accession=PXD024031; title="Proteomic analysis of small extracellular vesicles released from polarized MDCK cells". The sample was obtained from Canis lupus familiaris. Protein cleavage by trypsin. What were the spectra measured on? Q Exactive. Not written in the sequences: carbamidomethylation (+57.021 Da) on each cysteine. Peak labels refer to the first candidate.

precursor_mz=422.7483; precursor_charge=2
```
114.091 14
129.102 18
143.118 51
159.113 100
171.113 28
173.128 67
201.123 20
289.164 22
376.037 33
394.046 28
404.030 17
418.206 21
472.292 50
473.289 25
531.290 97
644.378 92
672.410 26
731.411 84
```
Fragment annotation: 289.164 -> y2 +NR; 418.206 -> y3 +E; 531.290 -> y4 +L; 644.378 -> y5 +L; 731.411 -> y6 +S; 201.123 -> b2 +LS; 173.128 -> a2
Matches: {"LSLLENR": 0.99}
Chemical formula: C36H65N11O12 | Monoisotopic mass: 843.4814 Da | Precursor mass error: +0.7 ppm | Share of listed intensity explained: 51% | Bond coverage: 5 of 6 | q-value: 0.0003 | Precursor neutral mass: 843.482 Da | Order taken from the database: N6-R7